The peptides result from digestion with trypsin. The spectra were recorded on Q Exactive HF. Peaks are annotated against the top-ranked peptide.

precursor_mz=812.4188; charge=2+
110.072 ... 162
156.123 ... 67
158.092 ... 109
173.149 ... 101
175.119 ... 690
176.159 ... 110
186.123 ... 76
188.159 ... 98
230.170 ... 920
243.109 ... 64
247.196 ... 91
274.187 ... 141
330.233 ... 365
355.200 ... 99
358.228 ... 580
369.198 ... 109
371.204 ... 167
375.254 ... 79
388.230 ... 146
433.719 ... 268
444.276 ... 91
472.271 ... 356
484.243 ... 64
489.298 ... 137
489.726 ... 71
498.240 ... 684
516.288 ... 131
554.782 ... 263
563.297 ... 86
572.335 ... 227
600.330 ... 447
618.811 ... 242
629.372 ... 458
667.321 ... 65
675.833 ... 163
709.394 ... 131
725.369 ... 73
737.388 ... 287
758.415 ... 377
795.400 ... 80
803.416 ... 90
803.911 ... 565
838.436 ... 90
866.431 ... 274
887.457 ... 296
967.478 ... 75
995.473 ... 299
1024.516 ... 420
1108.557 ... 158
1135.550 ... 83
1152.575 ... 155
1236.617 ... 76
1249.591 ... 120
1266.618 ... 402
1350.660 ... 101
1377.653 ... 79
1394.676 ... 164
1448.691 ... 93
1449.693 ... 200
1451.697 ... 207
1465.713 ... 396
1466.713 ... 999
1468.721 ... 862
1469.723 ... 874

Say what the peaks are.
{"110.072": "imm(H)", "158.092": "y(1)-NH3", "175.119": "y(1)", "230.170": "whole tag", "243.109": "internal NQ", "274.187": "y(2)", "330.233": "a(1)", "358.228": "b(1)", "371.204": "y(3)-NH3", "388.230": "y(3)", "433.719": "b(5)++", "444.276": "a(2)", "472.271": "b(2)", "489.726": "b(6)-NH3++", "498.240": "b(6)++", "516.288": "y(4)", "554.782": "b(7)++", "572.335": "a(3)", "600.330": "b(3)", "618.811": "b(8)++", "629.372": "y(5)", "667.321": "b(9)-NH3++", "675.833": "b(9)++", "709.394": "a(4)", "725.369": "b(10)++", "737.388": "b(4)", "758.415": "y(6)", "803.416": "precursor-H2O++", "803.911": "precursor-NH3++", "838.436": "a(5)", "866.431": "b(5)", "887.457": "y(7)", "967.478": "a(6)", "995.473": "b(6)", "1024.516": "y(8)", "1108.557": "b(7)", "1135.550": "y(9)-NH3", "1152.575": "y(9)", "1236.617": "b(8)", "1249.591": "y(10)-NH3", "1266.618": "y(10)", "1350.660": "b(9)"}

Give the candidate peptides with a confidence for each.
[TMT6plex]-QNQHEELQNVR 0.99

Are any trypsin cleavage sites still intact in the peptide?
None were missed.

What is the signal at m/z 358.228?
The peak at m/z 358.228 is assigned to b(1), which represents the first residue (Q), charge 1+.